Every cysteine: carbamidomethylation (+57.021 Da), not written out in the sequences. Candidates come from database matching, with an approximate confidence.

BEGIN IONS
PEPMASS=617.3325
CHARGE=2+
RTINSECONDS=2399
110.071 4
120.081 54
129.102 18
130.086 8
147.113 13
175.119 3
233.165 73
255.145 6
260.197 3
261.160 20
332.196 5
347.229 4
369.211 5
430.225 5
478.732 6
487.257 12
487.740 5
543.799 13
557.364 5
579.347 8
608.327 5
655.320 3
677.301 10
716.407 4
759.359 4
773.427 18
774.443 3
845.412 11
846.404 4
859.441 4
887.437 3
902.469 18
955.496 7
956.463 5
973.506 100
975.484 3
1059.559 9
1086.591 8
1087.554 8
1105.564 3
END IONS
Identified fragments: nothing assigned
Candidate: unassigned

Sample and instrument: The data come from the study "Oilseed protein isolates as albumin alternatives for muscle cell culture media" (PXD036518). Proteins were proteolysed with trypsin. How were the spectra acquired? On Orbitrap Exploris 480, using HCD.